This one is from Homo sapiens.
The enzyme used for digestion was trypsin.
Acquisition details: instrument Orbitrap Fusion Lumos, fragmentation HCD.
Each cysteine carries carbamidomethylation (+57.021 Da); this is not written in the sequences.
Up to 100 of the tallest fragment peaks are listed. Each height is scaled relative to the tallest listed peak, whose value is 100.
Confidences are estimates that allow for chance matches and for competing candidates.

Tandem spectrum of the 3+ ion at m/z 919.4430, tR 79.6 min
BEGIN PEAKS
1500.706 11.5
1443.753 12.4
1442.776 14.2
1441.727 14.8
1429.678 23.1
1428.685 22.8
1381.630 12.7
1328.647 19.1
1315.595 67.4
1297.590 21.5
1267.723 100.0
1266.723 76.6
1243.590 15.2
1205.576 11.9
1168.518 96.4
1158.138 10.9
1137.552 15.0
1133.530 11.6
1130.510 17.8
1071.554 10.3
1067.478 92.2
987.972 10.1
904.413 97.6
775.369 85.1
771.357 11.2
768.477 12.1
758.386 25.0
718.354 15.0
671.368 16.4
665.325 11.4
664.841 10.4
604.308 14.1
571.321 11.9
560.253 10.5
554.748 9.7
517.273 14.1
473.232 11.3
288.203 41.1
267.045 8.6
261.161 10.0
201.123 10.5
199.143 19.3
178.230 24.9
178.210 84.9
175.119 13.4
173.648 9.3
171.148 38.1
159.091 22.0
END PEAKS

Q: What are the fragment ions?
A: 175.119 -> y1+ | 288.203 -> y2+ | 517.273 -> y4+ | 604.308 -> y5+ | 718.354 -> y6+ | 775.369 -> y7+ | 904.413 -> y8+ | 1067.478 -> y9+ | 1168.518 -> y10+ | 1315.595 -> y11+ | 1428.685 -> y12+ | 199.143 -> b2+ | 671.368 -> b5+ | 1328.647 -> b11+ | 664.841 -> b11++ | 1441.727 -> b12+ | 1297.590 -> y11-H2O+ | 171.148 -> a2+ | 201.123 -> VT internal | 261.161 -> LF internal | 473.232 -> TEK(gg) internal | 159.091 -> imm W | 1429.678 -> y12+ M+1

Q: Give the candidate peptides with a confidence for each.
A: VVTEK(gg)SPTDWALFTYEGNSNDIR (0.99)